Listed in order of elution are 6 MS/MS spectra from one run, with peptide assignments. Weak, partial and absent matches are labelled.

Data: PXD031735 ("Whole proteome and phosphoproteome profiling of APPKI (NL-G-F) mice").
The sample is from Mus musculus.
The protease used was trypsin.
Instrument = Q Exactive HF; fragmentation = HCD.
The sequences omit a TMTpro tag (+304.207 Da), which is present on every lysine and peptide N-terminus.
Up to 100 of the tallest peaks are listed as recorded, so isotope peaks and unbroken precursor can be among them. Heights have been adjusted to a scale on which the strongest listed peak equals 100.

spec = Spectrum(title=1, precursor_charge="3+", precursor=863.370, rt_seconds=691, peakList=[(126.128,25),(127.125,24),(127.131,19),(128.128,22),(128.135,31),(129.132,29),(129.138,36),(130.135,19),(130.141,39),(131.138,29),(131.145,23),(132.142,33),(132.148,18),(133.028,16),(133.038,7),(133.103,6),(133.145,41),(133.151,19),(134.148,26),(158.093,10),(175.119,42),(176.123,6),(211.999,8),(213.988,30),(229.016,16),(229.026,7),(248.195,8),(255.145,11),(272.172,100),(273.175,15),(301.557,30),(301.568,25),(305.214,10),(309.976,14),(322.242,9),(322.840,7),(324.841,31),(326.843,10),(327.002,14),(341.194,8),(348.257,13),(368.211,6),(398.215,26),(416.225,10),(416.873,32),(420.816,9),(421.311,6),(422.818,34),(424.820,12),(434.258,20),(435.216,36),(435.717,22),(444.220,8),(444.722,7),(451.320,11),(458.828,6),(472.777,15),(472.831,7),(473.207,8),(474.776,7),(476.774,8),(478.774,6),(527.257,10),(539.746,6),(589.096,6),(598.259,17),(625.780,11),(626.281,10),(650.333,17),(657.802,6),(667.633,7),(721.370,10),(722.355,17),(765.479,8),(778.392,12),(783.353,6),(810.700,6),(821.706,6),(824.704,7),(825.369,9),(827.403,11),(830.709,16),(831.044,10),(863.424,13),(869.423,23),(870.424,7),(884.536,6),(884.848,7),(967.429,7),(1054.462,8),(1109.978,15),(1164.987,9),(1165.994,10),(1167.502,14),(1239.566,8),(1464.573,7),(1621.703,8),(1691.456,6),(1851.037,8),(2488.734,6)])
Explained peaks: y1 +R 175.119; y2 +P 272.172; b1 +E 434.258; b3 +SE 650.333; b4 +A 721.370; b5 +G 778.392; b10 1239.566; y1-NH3 158.093; y2-NH3 255.145; y3-H3PO4 341.194; y4-H3PO4 398.215; y5-H3PO4 527.257; y8-H3PO4 869.423; y8-H3PO4(2+) 435.216; y11-H3PO4(2+) 625.780; cleaved tag 305.214; tag reporter 126.128; tag reporter 127.125; tag reporter 127.131; tag reporter 128.128; tag reporter 128.135; tag reporter 129.132; tag reporter 129.138; tag reporter 130.135; tag reporter 130.141; tag reporter 131.138; tag reporter 131.145; tag reporter 132.142; tag reporter 132.148; tag reporter 133.145; tag reporter 133.151; tag reporter 134.148; y1 isotope 176.123; y2 isotope 273.175; y8-H3PO4(2+) isotope 435.717; y11-H3PO4(2+) isotope 626.281; y8-H3PO4 isotope 870.424
Interpretation: ESEAGTGSSEHEDGEREGS[Phospho]PR as its M+1 isotope
Reliability: probable, 95%
Lower-ranked matches: none found
Mods: phosphorylation on S19; Calculated monoisotopic mass: 2586.0792 Da; Protein: DmX-like protein 2 (Dmxl2, Q8BPN8)

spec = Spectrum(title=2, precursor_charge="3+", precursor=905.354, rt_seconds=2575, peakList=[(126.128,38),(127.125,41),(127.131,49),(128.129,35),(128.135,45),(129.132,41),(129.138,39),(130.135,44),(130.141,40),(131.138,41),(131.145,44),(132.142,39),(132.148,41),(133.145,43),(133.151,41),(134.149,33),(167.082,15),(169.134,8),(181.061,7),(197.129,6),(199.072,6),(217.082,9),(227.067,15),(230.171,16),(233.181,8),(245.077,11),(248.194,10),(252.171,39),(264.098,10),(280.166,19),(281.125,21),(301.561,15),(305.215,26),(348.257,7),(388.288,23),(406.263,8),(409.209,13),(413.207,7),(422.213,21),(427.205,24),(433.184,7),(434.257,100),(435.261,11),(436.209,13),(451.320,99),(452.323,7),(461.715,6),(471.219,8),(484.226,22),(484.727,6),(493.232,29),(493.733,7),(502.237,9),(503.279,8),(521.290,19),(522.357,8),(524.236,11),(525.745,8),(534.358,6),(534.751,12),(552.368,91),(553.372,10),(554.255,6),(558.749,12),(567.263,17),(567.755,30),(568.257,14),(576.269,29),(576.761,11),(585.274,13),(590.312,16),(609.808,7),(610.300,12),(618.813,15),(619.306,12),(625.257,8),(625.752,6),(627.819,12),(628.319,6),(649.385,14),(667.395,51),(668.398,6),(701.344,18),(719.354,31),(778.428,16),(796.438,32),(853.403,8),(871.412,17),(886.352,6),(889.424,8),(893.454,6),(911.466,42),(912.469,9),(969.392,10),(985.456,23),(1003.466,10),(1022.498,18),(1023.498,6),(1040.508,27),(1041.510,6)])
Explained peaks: y1 +K 451.320; y2 +T 552.368; y3 +D 667.395; y4 +E 796.438; y5 +D 911.466; y6 +E 1040.508; y8(2+) +TI 627.819; b1 +E 434.257; b2 +S 521.290; y2-H2O 534.358; y3-H2O 649.385; y4-H2O 778.428; y5-H2O 893.454; y6-H2O 1022.498; y8-H2O(2+) 618.813; y8-NH3(2+) 619.306; b2-H2O 503.279; b3-H3PO4 590.312; b4-H3PO4 719.354; b5-H3PO4 886.352; a1 406.263; DT-H2O internal 199.072; DT internal 217.082; ED-H2O internal 227.067; ED internal 245.077; cleaved tag 305.215; tag reporter 126.128; tag reporter 127.125; tag reporter 127.131; tag reporter 128.129; tag reporter 128.135; tag reporter 129.132; tag reporter 129.138; tag reporter 130.135; tag reporter 130.141; tag reporter 131.138; tag reporter 131.145; tag reporter 132.142; tag reporter 132.148; tag reporter 133.145; tag reporter 133.151; tag reporter 134.149; b1 isotope 435.261; y1 isotope 452.323; y2 isotope 553.372; y8(2+) isotope 628.319; y3 isotope 668.398; y5 isotope 912.469; y6-H2O isotope 1023.498; y6 isotope 1041.510
Interpretation: ESS[Phospho]ES[Phospho]T[Phospho]NT[Phospho]TIEDEDTK
Reliability: outside chance, 35%
Lower-ranked matches: ESS[Phospho]ES[Phospho]T[Phospho]NTT[Phospho]IEDEDTK [outside chance, 25%]; ESS[Phospho]ES[Phospho]TNT[Phospho]T[Phospho]IEDEDTK [outside chance, 25%]; ESS[Phospho]EST[Phospho]NT[Phospho]T[Phospho]IEDEDTK [outside chance, 10%]
Protein: Calcium/calmodulin-dependent protein kinase type II subunit alpha (Camk2a, P11798)

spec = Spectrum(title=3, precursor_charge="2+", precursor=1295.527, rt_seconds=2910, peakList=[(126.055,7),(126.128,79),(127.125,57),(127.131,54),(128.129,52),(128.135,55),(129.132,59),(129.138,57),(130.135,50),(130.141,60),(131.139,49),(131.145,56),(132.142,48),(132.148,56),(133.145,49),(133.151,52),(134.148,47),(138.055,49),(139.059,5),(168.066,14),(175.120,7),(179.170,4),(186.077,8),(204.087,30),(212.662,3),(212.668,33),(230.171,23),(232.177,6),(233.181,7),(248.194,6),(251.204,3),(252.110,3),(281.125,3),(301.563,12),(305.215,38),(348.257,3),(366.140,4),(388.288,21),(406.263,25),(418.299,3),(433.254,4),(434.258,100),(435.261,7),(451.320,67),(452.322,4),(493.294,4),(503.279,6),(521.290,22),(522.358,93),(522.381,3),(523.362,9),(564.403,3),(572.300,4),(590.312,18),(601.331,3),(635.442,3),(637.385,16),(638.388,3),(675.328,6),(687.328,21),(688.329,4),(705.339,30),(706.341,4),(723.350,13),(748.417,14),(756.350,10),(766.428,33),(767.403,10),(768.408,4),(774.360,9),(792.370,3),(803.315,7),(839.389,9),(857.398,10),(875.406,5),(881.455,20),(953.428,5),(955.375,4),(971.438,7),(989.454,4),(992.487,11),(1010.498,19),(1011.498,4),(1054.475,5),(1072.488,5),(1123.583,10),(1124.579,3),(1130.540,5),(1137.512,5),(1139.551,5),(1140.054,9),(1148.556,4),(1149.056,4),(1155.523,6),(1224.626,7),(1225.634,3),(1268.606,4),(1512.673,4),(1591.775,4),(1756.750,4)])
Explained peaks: y1 +K 451.320; y2 +A 522.358; y3 +D 637.385; y4 +E 766.428; y5 +D 881.455; y6 +E 1010.498; y7 +I 1123.583; y8 +T 1224.626; b1 +E 434.258; b2 +S 521.290; b4 +SD 723.350; y4-H2O 748.417; y6-H2O 992.487; b2-H2O 503.279; b3-H2O 590.312; b4-H2O 705.339; b5-H3PO4 792.370; a1 406.263; a2 493.294; cleaved tag 305.215; tag reporter 126.128; tag reporter 127.125; tag reporter 127.131; tag reporter 128.129; tag reporter 128.135; tag reporter 129.132; tag reporter 129.138; tag reporter 130.135; tag reporter 130.141; tag reporter 131.139; tag reporter 131.145; tag reporter 132.142; tag reporter 132.148; tag reporter 133.145; tag reporter 133.151; tag reporter 134.148; b1 isotope 435.261; y1 isotope 452.322; y2 isotope 523.362; y3 isotope 638.388; b4-H2O isotope 706.341; y6 isotope 1011.498; y7 isotope 1124.579; y8 isotope 1225.634
Interpretation: ESSDS[Phospho]T[Phospho]NT[Phospho]TIEDEDAK
Reliability: uncertain, 60%
Lower-ranked matches: ESS[Phospho]DS[Phospho]T[Phospho]NTTIEDEDAK [outside chance, 5%]; ESSDS[Phospho]T[Phospho]NTT[Phospho]IEDEDAK [outside chance, 5%]; another sequence or form [outside chance, 30%]

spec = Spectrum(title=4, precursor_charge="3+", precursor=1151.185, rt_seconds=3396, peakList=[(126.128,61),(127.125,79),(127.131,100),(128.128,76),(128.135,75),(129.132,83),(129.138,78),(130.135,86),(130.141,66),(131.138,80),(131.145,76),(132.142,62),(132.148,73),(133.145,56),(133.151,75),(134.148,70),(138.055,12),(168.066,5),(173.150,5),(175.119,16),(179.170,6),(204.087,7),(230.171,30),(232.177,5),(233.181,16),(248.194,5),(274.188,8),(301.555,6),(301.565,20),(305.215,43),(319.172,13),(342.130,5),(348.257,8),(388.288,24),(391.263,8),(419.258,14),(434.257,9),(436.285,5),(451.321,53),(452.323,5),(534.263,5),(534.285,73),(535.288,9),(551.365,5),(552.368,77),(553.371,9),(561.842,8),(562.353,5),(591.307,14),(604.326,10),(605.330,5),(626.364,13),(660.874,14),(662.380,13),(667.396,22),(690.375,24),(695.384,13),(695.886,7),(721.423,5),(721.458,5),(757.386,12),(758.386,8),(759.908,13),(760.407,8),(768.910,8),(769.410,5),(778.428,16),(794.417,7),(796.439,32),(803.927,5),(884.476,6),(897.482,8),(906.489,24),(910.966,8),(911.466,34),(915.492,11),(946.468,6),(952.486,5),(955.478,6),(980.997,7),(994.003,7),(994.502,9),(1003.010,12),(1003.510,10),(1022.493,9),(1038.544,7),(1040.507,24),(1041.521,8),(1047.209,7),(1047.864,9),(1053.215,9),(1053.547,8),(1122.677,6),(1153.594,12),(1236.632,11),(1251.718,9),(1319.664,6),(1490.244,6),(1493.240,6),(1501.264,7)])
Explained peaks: y1 +K 451.321; y2 +T 552.368; y3 +D 667.396; y4 +E 796.439; y5 +D 911.466; y6 +E 1040.507; y7 +I 1153.594; b1 +N 419.258; b2 +D 534.285; b3 +G 591.307; b4 +V 690.375; b5 +K 1122.677; b5(2+) 561.842; b6 +E 1251.718; b6(2+) 626.364; y4-H2O 778.428; y6-H2O 1022.493; y8-H3PO4 1236.632; b7-H3PO4(2+) 660.874; b9-H3PO4(2+) 768.910; a1 391.263; a4 662.380; KE internal 562.353; cleaved tag 305.215; tag reporter 126.128; tag reporter 127.125; tag reporter 127.131; tag reporter 128.128; tag reporter 128.135; tag reporter 129.132; tag reporter 129.138; tag reporter 130.135; tag reporter 130.141; tag reporter 131.138; tag reporter 131.145; tag reporter 132.142; tag reporter 132.148; tag reporter 133.145; tag reporter 133.151; tag reporter 134.148; y1 isotope 452.323; b2 isotope 535.288; y2 isotope 553.371; b9-H3PO4(2+) isotope 769.410
Interpretation: NDGVKES[Phospho]SES[Phospho]TNTT[Phospho]IEDEDTK
Reliability: outside chance, 25%
Lower-ranked matches: NDGVKES[Phospho]SEST[Phospho]NTT[Phospho]IEDEDTK [outside chance, 20%]; NDGVKES[Phospho]SESTNT[Phospho]T[Phospho]IEDEDTK [outside chance, 15%]; NDGVKES[Phospho]SES[Phospho]T[Phospho]NTTIEDEDTK [outside chance, 15%]; another sequence or form [outside chance, 25%]

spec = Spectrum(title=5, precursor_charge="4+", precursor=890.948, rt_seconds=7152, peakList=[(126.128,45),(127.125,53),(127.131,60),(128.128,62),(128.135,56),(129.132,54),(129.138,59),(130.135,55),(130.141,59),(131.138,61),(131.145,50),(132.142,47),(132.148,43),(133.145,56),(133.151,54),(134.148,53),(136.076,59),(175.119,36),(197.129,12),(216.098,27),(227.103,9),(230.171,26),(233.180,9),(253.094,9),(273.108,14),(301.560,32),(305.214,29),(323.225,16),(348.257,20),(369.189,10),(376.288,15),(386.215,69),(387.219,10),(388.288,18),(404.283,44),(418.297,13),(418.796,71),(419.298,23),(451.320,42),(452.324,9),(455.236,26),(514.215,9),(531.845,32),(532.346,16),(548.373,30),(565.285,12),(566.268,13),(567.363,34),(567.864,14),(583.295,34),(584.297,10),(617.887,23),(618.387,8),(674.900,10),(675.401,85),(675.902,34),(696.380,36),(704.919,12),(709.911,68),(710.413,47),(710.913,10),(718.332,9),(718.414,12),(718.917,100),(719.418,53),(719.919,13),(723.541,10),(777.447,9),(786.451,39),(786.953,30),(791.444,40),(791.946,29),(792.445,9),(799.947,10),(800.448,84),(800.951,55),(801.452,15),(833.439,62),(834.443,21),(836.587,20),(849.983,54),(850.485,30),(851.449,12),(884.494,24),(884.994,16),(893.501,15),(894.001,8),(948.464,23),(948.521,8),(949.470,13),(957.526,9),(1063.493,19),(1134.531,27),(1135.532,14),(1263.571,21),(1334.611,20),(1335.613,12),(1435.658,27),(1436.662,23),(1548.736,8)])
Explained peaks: y1 +R 175.119; y3 +PN 386.215; b1 +V 404.283; b2 +K 836.587; b2(2+) 418.796; b4(2+) +PE 531.845; b5(2+) +A 567.363; b6(2+) +T 617.887; b7(2+) +D 675.401; b8(2+) +S 718.917; b9(2+) +Y 800.448; b10(2+) +V 849.983; b11(2+) +S 893.501; b12(2+) +Q 957.526; y3-NH3 369.189; y4-H3PO4 455.236; y5-H3PO4 583.295; y6-H3PO4 696.380; y7-H3PO4 833.439; y8-H3PO4 948.464; y9-H3PO4 1063.493; y10-H3PO4 1134.531; y11-H3PO4 1263.571; y12-H3PO4 1334.611; y13-H3PO4 1435.658; y13-H3PO4(2+) 718.332; y14-H3PO4 1548.736; b8-H2O(2+) 709.911; b9-H2O(2+) 791.444; b11-H2O(2+) 884.494; b12-H2O(2+) 948.521; a1 376.288; SQ internal 216.098; PE internal 227.103; DH internal 253.094; PEATD internal 514.215; imm(Y) 136.076; cleaved tag 305.214; tag reporter 126.128; tag reporter 127.125; tag reporter 127.131; tag reporter 128.128; tag reporter 128.135; tag reporter 129.132; tag reporter 129.138; tag reporter 130.135; tag reporter 130.141; tag reporter 131.138; tag reporter 131.145; tag reporter 132.142; tag reporter 132.148; tag reporter 133.145; tag reporter 133.151; tag reporter 134.148; y3 isotope 387.219; b2(2+) isotope 419.298; b4(2+) isotope 532.346; b5(2+) isotope 567.864; y5-H3PO4 isotope 584.297; b6(2+) isotope 618.387; b7(2+) isotope 675.902; b8-H2O(2+) isotope 710.413; b8-H2O(2+) 2nd isotope 710.913; b8(2+) isotope 719.418; b8(2+) 2nd isotope 719.919; b9-H2O(2+) isotope 791.946; b9-H2O(2+) 2nd isotope 792.445; b9(2+) isotope 800.951; b9(2+) 2nd isotope 801.452; y7-H3PO4 isotope 834.443; b10(2+) isotope 850.485; b11-H2O(2+) isotope 884.994; b11(2+) isotope 894.001; y8-H3PO4 isotope 949.470; y10-H3PO4 isotope 1135.532; y12-H3PO4 isotope 1335.613; y13-H3PO4 isotope 1436.662
Interpretation: VKPEATDSYVSQLTAEADDHLQS[Phospho]PNR as its M+1 isotope
Reliability: secure, 99%
Lower-ranked matches: none found
Mods: phosphorylation on S23; Calculated monoisotopic mass: 3558.7489 Da; Protein: Adhesion G protein-coupled receptor L2 (Adgrl2, Q8JZZ7)

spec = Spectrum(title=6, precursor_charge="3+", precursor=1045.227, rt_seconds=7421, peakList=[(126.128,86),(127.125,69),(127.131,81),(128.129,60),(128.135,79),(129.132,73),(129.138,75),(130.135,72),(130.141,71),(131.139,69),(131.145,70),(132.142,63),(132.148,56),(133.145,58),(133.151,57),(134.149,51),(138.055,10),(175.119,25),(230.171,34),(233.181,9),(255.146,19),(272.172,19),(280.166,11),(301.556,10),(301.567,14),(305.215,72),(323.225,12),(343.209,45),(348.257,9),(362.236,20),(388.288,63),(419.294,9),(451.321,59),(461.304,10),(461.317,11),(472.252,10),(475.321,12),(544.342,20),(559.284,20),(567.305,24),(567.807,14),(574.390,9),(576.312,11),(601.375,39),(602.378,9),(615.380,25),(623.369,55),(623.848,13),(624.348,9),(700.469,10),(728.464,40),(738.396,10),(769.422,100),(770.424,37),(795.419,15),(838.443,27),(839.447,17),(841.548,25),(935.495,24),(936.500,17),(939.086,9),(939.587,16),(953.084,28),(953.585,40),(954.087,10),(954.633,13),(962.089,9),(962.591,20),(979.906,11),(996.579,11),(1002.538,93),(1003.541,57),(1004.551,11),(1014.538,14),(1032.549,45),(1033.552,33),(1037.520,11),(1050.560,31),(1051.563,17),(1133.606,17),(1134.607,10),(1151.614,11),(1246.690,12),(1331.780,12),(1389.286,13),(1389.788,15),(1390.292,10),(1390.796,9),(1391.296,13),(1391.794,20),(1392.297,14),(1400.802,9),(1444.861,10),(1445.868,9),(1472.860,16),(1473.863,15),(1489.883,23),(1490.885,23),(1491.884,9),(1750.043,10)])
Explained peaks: y1 +R 175.119; y2 +P 272.172; y3 +A 343.209; y4 +E 472.252; y5 +S 559.284; y7 +PI 769.422; b1 +R 461.317; y2-NH3 255.146; y8-H3PO4 838.443; y9-H3PO4 935.495; y10-H3PO4 1032.549; b3-H3PO4 601.375; b8-H3PO4 1133.606; b8-H3PO4(2+) 567.305; b9-H3PO4 1246.690; b9-H3PO4(2+) 623.848; b11-H3PO4 1472.860; b12-H3PO4(2+) 953.084; cleaved tag 305.215; tag reporter 126.128; tag reporter 127.125; tag reporter 127.131; tag reporter 128.129; tag reporter 128.135; tag reporter 129.132; tag reporter 129.138; tag reporter 130.135; tag reporter 130.141; tag reporter 131.139; tag reporter 131.145; tag reporter 132.142; tag reporter 132.148; tag reporter 133.145; tag reporter 133.151; tag reporter 134.149; b8-H3PO4(2+) isotope 567.807; b3-H3PO4 isotope 602.378; b9-H3PO4(2+) isotope 624.348; y7 isotope 770.424; y8-H3PO4 isotope 839.447; y9-H3PO4 isotope 936.500; b12-H3PO4(2+) isotope 953.585; b12-H3PO4(2+) 2nd isotope 954.087; y10-H3PO4 isotope 1033.552; b8-H3PO4 isotope 1134.607; b11-H3PO4 isotope 1473.863
Interpretation: RAS[Phospho]GQAFELILKPPS[Phospho]PISEAPR as its M+1 isotope
Reliability: probable, 95%
Lower-ranked matches: none found
Mods: phosphorylation on S3 and phosphorylation on S15; Calculated monoisotopic mass: 3131.6431 Da; Protein: Stathmin-2 (Stmn2, P55821)